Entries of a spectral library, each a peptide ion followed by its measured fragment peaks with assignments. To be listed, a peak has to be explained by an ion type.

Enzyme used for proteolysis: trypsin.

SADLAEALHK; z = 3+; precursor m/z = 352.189
102.055	12	imm(E)
110.071	47	imm(H)
129.102	47	y(1)-H2O
130.086	28	y(1)-NH3
131.081	100	a(2)
141.066	8	b(2)-H2O
147.113	42	y(1)
159.076	35	b(2)
266.161	31	y(2)-H2O
272.124	7	internal AEA
274.103	28	b(3)
284.171	50	y(2)
300.155	10	internal ADL
322.187	13	internal ALH
334.689	8	y(6)++
397.255	11	y(3)
451.230	9	internal EALH
468.292	25	y(4)
579.324	14	y(5)-H2O
597.335	32	y(5)
650.361	11	y(6)-H2O
668.371	68	y(6)
Estimated confidence: confident

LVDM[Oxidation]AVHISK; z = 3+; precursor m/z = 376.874
110.071	58	imm(H)
129.102	82	y(1)-H2O
130.086	50	y(1)-NH3
147.113	100	y(1)
185.165	93	a(2)
213.159	12	b(2)
216.134	15	y(2)-H2O
234.144	47	y(2)
308.171	32	internal AVH
334.106	22	internal DM[Oxidation]A
338.181	10	internal HIS
347.228	23	y(3)
421.255	10	internal AVHI
426.732	19	y(8)-CH4SO++
458.730	19	y(8)++
484.287	44	y(4)
583.356	24	y(5)
654.393	40	y(6)
737.427	10	y(7)-CH4SO
852.454	12	y(8)-CH4SO
916.452	10	y(8)
Estimated confidence: confident